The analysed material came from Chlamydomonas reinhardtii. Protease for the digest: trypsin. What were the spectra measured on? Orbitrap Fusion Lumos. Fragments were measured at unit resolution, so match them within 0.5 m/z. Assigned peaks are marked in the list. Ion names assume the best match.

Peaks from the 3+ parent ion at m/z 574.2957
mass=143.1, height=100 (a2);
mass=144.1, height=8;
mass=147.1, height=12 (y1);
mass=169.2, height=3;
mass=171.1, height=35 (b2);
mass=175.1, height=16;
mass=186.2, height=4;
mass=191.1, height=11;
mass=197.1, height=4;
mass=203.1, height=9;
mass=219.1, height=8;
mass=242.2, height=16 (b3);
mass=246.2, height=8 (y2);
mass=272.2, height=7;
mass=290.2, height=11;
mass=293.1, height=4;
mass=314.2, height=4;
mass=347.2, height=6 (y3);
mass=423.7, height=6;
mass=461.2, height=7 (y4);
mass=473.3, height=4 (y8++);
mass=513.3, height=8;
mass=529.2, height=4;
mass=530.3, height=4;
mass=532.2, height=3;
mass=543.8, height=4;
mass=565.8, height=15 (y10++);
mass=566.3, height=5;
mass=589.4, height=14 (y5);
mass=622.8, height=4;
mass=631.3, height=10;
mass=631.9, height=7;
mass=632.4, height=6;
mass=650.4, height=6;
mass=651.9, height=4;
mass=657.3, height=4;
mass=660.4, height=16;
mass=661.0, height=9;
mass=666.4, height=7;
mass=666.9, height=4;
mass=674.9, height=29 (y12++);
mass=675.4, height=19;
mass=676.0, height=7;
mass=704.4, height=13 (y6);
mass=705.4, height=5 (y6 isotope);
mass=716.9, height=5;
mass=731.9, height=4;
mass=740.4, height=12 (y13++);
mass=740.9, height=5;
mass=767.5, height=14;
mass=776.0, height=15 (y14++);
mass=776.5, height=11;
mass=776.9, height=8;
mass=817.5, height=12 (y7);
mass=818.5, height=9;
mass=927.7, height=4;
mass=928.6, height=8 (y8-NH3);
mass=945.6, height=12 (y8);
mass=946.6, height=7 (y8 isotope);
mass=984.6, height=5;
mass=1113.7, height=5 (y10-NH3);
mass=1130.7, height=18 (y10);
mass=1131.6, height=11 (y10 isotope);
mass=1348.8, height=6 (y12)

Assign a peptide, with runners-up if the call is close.
GIAMSMGQQLDKNTVK - 99%

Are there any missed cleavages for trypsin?
The chain stayed uncut after K12, which makes 1.

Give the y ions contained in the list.
y1, y2, y3, y4, y5, y6, y7, y8, y10, y12, y13 and y14.